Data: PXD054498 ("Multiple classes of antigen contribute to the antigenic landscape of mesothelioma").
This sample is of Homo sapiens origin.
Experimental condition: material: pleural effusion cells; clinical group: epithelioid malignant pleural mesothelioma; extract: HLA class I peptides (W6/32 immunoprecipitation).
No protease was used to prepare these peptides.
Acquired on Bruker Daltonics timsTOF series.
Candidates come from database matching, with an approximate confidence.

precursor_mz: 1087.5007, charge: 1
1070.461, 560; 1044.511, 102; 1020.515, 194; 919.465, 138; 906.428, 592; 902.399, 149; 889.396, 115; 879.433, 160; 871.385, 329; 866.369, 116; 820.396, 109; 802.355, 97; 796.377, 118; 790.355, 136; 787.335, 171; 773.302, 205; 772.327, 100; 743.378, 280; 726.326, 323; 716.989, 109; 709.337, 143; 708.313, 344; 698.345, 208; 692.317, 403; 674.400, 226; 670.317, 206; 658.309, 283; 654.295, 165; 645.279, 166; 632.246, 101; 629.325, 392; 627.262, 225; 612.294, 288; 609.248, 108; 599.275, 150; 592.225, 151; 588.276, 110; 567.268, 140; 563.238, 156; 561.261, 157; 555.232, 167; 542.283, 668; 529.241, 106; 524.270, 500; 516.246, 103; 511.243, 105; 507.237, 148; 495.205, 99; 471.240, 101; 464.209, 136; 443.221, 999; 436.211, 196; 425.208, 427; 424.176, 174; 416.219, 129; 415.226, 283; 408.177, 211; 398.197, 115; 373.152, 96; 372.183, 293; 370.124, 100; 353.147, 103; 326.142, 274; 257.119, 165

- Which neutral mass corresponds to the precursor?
  M = (m/z − 1.00728) × 1 = 1086.493 Da.

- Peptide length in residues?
  Length: 10 residues.

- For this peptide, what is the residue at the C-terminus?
  Y, tyrosine.

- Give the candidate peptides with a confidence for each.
  SVNAAVSNYY
Probability correct: 99%

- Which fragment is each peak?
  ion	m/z
y5	645.279
y7	787.335
b4	372.183
b5	443.221
b6	542.283
b7	629.325
b8	743.378
b9	906.428
y5-H2O	627.262
b5-H2O	425.208
b6-H2O	524.270
b7-NH3	612.294
b8-NH3	726.326
b9-NH3	889.396
a5	415.226
parent-NH3	1070.461
int(NAA)	257.119
int(VSNY)	464.209

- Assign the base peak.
  The ion observed at m/z 443.221 is b5. It represents the first 5 residues (SVNAA), charge 1+.

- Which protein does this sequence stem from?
  Rho GTPase-activating protein 4 (ARHGAP4, P98171), residues 252 to 261.